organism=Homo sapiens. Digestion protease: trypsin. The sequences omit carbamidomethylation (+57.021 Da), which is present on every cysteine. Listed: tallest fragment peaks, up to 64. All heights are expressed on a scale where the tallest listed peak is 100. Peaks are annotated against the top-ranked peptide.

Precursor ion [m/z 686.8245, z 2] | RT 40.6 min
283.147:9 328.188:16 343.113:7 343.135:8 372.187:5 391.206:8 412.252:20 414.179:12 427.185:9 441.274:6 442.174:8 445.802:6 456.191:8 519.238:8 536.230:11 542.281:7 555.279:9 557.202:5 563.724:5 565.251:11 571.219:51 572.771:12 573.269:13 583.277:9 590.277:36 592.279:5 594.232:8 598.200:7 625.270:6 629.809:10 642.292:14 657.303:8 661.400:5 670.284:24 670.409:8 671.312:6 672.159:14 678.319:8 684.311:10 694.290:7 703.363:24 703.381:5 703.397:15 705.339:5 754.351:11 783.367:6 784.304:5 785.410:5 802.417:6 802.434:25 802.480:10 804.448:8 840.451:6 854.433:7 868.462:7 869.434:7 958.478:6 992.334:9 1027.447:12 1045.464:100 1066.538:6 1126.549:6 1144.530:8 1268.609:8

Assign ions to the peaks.
519.238 is y4 | 590.277 is y5 | 703.363 is y6 | 802.434 is y7 | 1045.464 is y8 | 1144.530 is y9 | 572.771 is y9(2+) | 328.188 is b3 | 571.219 is b4 | 670.284 is b5 | 783.367 is b6 | 372.187 is y3-H2O | 785.410 is y7-NH3 | 1027.447 is y8-H2O | 642.292 is a5 | 678.319 is p-NH3(2+) | 442.174 is VY[+79.9663]V internal | 456.191 is LVY[+79.9663] internal | 573.269 is y9(2+) iso1

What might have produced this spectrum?
DLVY[+79.9663]VLAEENK (0.99)

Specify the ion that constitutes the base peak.
m/z: 1045.464 | Ion: y8 | Description: the last 8 residues (YVLAEENK), charge 1+

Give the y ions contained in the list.
y4, y5, y6, y7, y8 and y9.